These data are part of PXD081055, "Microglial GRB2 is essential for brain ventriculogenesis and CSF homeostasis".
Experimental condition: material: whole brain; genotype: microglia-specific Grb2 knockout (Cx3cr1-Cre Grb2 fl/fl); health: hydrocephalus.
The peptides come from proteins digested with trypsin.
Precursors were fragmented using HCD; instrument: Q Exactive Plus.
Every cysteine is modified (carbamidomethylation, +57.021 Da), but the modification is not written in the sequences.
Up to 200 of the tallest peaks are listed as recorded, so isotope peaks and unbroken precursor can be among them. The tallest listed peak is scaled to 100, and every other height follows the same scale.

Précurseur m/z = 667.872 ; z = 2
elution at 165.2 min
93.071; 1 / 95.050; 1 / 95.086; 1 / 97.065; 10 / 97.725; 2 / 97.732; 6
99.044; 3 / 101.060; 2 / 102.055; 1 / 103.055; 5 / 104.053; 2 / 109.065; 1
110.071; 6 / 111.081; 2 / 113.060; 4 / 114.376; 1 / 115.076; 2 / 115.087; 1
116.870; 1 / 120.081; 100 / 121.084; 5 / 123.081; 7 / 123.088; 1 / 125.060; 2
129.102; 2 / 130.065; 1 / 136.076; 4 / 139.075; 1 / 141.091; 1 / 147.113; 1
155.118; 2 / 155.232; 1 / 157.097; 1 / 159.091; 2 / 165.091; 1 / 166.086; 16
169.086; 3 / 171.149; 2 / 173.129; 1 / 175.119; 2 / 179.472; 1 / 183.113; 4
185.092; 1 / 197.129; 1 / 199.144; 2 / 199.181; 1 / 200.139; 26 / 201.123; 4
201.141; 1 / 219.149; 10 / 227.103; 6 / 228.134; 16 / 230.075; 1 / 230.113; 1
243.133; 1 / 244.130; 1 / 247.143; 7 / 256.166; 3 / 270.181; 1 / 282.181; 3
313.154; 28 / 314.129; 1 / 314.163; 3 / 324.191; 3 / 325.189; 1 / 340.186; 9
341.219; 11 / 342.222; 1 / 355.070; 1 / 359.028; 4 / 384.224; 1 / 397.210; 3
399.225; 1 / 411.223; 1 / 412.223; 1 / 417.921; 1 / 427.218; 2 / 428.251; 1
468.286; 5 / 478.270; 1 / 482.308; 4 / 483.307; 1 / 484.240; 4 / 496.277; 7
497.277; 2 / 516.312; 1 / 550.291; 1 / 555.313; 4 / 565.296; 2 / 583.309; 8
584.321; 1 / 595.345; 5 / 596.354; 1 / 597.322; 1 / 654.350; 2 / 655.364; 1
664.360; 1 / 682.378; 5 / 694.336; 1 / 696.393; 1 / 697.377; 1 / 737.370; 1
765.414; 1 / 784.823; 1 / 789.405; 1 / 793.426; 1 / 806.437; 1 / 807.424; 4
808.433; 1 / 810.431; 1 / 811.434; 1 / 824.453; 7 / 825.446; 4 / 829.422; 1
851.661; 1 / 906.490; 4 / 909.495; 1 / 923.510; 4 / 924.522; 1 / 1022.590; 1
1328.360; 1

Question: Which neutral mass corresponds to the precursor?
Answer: Applying (m/z − 1.00728) × 2 yields 1333.729 Da.

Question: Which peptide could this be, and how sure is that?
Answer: NLISPELGVVFF
Assignment confidence: 99%

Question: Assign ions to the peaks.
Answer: 102.055 Imm-E | 120.081 Imm-F | 121.084 Imm-F iso1 | 129.102 int(GV-CO) | 157.097 int(GV) | 166.086 y1 | 171.149 int(VV-CO) | 173.129 int(IS-CO) | 183.113 int(IS-H2O) | 185.092 int(SP) | 199.144 int(VV) | 200.139 a2 | 201.123 int(IS) | 201.141 a2 iso1 | 219.149 int(VF-CO) | 227.103 int(PE) | 228.134 b2 | 243.133 int(EL) | 247.143 int(VF) | 256.166 int(GVV) | 270.181 int(LGV) | 313.154 y2 | 324.191 b3-NH3 | 340.186 int(PEL) | 341.219 b3 | 342.222 b3 iso1 | 397.210 int(PELG) | 399.225 int(ELGV) | 411.223 b4-NH3 | 412.223 y3 | 427.218 int(ISPE) | 428.251 b4 | 496.277 int(PELGV) | 497.277 int(PELGV) iso1 | 595.345 int(PELGVV) | 596.354 int(PELGVV) iso1 | 654.350 b6 | 806.437 b8-H2O | 807.424 b8-NH3 | 808.433 b8-NH3 iso1 | 824.453 b8 | 906.490 b9-NH3 | 1022.590 b10